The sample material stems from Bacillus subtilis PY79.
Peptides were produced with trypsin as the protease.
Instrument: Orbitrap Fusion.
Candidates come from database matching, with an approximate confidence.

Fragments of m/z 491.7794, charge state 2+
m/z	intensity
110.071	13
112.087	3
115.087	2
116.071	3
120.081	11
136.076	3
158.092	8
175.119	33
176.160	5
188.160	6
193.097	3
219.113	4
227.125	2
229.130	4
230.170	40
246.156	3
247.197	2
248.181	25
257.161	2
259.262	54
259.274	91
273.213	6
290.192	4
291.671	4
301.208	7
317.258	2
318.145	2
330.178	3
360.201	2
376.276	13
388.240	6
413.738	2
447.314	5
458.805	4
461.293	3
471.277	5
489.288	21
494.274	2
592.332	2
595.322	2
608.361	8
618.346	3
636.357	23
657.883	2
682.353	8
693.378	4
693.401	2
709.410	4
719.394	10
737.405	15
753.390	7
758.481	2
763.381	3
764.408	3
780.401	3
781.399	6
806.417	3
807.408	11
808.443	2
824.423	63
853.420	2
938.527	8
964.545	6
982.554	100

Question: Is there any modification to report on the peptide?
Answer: Yes, list a TMT 6/10/11-plex tag on the N-terminus.

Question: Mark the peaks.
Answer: 175.119 y1 +R, 246.156 y2 +A, 494.274 y4 +FT, 595.322 y5 +T, 682.353 y6 +S, 301.208 b1 +[TMT6plex]-A, 388.240 b2 +S, 489.288 b3 +T, 636.357 b4 +F, 737.405 b5 +T, 808.443 b6 +A, 158.092 y1-NH3, 229.130 y2-NH3, 330.178 y3-NH3, 471.277 b3-H2O, 618.346 b4-H2O, 719.394 b5-H2O, 273.213 a1, 461.293 a3, 608.361 a4, 709.410 a5, 982.554 precursor, 112.087 imm R-NH3, 120.081 imm F, 230.170 intact tag

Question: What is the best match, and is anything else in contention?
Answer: [TMT6plex]-ASTFTAR (firm)